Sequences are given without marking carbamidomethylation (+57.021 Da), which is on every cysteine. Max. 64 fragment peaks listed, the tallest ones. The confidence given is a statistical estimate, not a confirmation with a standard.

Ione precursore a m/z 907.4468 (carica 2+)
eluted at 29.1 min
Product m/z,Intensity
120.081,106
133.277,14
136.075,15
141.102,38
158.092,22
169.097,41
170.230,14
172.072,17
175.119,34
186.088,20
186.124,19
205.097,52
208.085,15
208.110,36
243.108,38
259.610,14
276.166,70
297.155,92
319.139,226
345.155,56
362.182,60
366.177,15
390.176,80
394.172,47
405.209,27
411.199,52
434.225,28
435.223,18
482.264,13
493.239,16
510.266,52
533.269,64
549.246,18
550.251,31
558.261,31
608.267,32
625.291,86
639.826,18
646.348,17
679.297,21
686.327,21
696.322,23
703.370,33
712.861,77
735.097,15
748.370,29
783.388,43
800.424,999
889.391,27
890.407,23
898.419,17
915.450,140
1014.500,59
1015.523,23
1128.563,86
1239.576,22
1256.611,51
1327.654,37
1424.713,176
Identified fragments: imm F at 120.08, internal-AP-CO at 141.10, y1-NH3 at 158.09, internal-AP at 169.10, internal-GN at 172.07, y1 at 175.12, internal-NA at 186.09, b2 at 205.10, internal-QN at 243.11, y2 at 276.17, internal-PAQ at 297.16, b3 at 319.14, a4 at 362.18, b4 at 390.18, y3 at 405.21, internal-PAQN at 411.20, internal-PAQNV at 510.27, y4 at 533.27, b6 at 558.26, internal-PAQNVD at 625.29, y5 at 646.35, b7 at 686.33, y6 at 703.37, y13^2+ at 712.86, y14^2+ at 748.37, y7-NH3 at 783.39, y7 at 800.42, y8-NH3 at 898.42, y8 at 915.45, y10 at 1128.56, y11 at 1256.61, y12 at 1327.65, y13 at 1424.71
First choice: FGNAPAQNVDPGLQETR, probability 99%
Elemental formula: C77H120N24O27
Calculated monoisotopic mass: 1812.8755 Da
Error: +2.0 ppm
Matched intensity: 82%
Cleavages seen: 14 of 16
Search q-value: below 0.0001
Residues the ladder does not order: F1-G2, N8-V9

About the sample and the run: Digest: trypsin. Run on Q Exactive, fragmented with HCD.